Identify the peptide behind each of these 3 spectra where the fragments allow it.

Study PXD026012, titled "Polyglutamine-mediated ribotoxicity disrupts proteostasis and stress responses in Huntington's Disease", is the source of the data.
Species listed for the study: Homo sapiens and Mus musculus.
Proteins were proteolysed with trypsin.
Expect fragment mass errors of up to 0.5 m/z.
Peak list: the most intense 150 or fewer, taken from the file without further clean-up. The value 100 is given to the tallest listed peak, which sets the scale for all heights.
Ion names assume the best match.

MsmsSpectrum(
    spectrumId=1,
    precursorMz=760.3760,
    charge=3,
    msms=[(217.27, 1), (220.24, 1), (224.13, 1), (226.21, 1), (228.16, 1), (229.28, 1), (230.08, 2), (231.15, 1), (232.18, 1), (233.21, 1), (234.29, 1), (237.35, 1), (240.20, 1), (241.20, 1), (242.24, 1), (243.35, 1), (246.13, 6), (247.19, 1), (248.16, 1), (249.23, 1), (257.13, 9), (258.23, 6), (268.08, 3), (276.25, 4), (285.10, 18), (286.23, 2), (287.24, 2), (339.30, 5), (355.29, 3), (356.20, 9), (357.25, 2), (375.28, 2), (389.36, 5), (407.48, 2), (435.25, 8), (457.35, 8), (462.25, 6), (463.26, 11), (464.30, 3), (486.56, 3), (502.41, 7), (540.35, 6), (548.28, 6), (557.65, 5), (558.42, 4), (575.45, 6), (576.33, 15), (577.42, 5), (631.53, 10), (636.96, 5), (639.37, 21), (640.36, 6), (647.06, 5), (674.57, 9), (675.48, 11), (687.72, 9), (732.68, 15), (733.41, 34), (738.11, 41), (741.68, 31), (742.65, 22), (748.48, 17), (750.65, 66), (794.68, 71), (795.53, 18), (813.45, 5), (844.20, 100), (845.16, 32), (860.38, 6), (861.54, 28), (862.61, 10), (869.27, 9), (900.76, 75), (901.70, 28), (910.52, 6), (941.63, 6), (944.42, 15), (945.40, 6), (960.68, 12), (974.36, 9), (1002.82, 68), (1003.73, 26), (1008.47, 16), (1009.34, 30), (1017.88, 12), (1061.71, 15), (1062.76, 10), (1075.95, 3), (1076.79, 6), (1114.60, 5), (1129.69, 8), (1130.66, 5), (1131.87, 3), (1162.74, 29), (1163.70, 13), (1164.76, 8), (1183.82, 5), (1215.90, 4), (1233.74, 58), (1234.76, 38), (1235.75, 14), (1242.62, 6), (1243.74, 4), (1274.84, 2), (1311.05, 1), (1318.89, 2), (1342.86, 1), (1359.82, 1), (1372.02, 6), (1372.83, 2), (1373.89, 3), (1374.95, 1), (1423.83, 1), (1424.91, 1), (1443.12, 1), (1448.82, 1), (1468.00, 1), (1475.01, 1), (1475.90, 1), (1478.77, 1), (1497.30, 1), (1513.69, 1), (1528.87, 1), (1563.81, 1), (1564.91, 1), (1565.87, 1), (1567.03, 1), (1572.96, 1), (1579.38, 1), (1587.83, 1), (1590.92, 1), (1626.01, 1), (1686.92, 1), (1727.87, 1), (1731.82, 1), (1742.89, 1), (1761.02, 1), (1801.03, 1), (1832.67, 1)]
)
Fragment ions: 246.13 y2 +AR, 813.45 y6, 944.42 y7 +M, 1114.60 y9 +GI, 636.96 y11(2+) +SA, 687.72 y12(2+) +T, 738.11 y13(2+) +T, 794.68 y14(2+) +L, 844.20 y15(2+) +V, 900.76 y16(2+) +I, 974.36 y17(2+) +F, 1002.82 y18(2+) +G, 1075.95 y19(2+) +F, 276.25 b2 +QF, 1017.88 b18(2+), 462.25 b4-H2O, 463.26 b4-NH3, 576.33 b5-NH3, 675.48 b6-NH3, 1008.47 b18-H2O(2+), 464.30 b4-NH3 isotope, 577.42 b5-NH3 isotope, 945.40 y7 isotope
Likeliest peptide: QFGFIVLTTSAGIMDH[Carbamidomethyl]EEAR (0.25); alternatively QFGFIVLTTSAGIMDHE[Carbamidomethyl]EAR (0.25); alternatively QFGFIVLTTSAGIMD[Carbamidomethyl]HEEAR (0.15); alternatively QFGFIVLTTSAGIMDHEE[Carbamidomethyl]AR (0.05)
Same sequence; the site is what is uncertain.

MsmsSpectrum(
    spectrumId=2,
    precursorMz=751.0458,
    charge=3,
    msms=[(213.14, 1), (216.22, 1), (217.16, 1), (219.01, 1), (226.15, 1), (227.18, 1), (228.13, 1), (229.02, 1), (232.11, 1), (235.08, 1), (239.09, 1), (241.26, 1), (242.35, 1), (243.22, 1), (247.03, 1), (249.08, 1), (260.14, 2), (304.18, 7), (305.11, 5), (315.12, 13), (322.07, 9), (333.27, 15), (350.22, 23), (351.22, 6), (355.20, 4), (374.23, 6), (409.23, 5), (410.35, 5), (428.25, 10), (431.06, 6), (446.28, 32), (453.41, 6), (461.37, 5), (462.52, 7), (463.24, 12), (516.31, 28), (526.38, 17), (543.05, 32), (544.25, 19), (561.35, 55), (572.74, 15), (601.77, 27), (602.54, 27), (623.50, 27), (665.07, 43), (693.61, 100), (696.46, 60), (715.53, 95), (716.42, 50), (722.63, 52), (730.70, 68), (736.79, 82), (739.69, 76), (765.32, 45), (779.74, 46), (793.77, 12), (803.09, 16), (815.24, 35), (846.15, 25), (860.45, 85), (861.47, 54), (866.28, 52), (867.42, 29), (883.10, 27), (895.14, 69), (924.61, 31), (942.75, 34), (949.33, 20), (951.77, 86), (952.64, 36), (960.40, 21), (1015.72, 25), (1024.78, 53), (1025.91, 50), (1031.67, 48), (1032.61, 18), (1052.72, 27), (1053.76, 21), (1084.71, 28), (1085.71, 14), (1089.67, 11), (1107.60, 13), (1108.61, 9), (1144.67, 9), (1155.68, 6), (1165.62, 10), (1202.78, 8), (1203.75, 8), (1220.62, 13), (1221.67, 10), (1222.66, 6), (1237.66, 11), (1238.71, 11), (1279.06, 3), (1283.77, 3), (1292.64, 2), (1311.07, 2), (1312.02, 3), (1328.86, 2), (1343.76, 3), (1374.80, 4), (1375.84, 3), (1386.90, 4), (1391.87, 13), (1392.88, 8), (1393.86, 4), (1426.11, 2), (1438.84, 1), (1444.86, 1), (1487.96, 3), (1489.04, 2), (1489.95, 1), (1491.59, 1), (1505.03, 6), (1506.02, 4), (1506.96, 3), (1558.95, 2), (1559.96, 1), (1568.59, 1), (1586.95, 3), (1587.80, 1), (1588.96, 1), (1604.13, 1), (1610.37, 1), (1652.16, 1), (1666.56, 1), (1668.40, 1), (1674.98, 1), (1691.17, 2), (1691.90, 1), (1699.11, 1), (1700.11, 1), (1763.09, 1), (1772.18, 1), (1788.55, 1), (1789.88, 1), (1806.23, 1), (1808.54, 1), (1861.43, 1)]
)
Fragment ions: 333.27 y3 +EGK, 446.28 y4 +L, 561.35 y5 +D, 374.23 y6(2+) +W, 860.45 y7 +I, 1031.67 y8 +K[Carbamyl], 516.31 y8(2+), 1144.67 y9 +I, 572.74 y9(2+), 1328.86 y11 +PS, 665.07 y11(2+), 693.61 y12(2+) +G, 779.74 y14(2+) +AT, 815.24 y15(2+) +A, 895.14 y16(2+) +C[Carbamidomethyl], 951.77 y17(2+) +L, 350.22 b2 +YW, 463.24 b3 +L, 765.32 b6 +C[Carbamidomethyl]AA, 866.28 b7 +T, 1107.60 b10 +GPS, 1220.62 b11 +I, 696.46 b12(2+) +K[Carbamyl], 846.15 b14(2+) +IW, 960.40 b16(2+) +DL, 1024.78 b17(2+) +E, 315.12 y3-H2O, 428.25 y4-H2O, 601.77 b11-H2O(2+), 1015.72 b17-H2O(2+), 322.07 a2, 351.22 b2 isotope, 861.47 y7 isotope, 867.42 b7 isotope, 1032.61 y8 isotope, 1108.61 b10 isotope, 1221.67 b11 isotope
Likeliest peptide: YWLC[Carbamidomethyl]AATGPSIK[Carbamyl]IWDLEGK (0.90)
Protein's organism: Homo sapiens | Order not shown by the fragments: Y1-W2, P9-S10, G18-K19

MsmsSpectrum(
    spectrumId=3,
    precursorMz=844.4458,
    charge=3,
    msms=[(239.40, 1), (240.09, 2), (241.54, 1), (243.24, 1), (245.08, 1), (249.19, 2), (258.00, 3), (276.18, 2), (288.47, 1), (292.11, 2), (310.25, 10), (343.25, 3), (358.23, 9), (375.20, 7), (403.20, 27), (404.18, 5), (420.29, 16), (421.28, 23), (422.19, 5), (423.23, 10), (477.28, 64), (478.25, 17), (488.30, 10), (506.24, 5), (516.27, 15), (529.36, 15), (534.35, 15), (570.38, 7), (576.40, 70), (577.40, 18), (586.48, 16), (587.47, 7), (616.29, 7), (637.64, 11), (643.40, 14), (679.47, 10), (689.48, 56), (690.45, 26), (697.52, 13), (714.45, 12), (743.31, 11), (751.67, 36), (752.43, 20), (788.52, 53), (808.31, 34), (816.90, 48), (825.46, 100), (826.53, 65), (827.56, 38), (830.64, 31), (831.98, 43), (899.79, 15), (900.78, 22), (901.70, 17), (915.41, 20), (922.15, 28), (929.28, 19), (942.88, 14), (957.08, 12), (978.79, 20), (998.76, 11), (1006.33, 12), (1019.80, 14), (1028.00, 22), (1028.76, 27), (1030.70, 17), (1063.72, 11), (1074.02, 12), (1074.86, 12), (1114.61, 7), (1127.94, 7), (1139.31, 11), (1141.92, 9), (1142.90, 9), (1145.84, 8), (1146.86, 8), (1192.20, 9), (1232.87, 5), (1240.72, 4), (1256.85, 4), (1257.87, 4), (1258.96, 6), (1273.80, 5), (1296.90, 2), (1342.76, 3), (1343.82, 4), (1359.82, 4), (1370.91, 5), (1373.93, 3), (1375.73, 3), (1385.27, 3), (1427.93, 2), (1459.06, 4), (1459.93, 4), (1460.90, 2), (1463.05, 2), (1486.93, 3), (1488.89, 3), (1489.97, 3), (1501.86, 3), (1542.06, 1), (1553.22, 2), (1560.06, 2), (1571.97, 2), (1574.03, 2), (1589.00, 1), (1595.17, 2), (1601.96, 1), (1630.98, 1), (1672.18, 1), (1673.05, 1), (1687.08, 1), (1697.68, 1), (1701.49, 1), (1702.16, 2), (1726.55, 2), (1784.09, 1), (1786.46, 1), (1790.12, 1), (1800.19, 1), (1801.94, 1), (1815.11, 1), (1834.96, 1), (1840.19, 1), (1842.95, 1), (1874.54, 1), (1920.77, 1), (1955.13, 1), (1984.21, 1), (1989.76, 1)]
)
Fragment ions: 420.29 y4, 477.28 y5 +G, 576.40 y6 +V, 689.48 y7 +L, 788.52 y8 +V, 1030.70 y10 +EI, 1145.84 y11 +D, 1258.96 y12 +I, 1373.93 y13 +D, 1074.02 y20(2+), 1273.80 b11, 637.64 b11(2+), 1501.86 b13 +ID, 751.67 b13(2+), 922.15 b16(2+) +EIV, 978.79 b17(2+) +L, 1028.00 b18(2+) +V, 403.20 y4-NH3, 1240.72 y12-H2O, 404.18 y4-NH3 isotope, 478.25 y5 isotope, 577.40 y6 isotope, 690.45 y7 isotope
Likeliest peptide: [Carbamyl]-VLEDSDLKKSDIDEIVLVGGSTR (0.85)
Order not shown by the fragments: V1-E3, D4-S10, E14-I15, G20-R23